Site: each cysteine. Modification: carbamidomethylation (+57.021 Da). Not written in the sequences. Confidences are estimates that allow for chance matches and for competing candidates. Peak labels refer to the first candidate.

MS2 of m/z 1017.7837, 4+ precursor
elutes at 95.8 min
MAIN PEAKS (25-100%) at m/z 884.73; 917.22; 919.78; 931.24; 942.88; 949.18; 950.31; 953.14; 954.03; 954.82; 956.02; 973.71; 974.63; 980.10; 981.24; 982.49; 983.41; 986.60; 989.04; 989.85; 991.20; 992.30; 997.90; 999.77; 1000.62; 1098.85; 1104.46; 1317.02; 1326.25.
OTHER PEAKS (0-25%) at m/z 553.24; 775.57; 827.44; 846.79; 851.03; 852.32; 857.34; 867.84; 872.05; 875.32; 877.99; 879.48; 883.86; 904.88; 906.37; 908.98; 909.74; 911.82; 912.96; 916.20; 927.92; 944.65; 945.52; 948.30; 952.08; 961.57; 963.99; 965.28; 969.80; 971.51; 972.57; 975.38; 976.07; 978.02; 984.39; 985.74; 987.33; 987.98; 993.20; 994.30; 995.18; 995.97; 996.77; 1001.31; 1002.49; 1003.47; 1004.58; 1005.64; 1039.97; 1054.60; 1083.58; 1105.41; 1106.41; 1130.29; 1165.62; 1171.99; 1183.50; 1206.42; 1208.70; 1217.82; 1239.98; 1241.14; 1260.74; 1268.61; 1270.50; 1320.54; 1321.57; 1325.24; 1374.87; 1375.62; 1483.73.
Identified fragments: nothing assigned
Sequence: unknown
Measured neutral mass: 4067.106 Da

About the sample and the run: For digestion, trypsin was used. How were the ions fragmented? By CID. Fragments were measured at unit resolution, so match them within 0.5 m/z.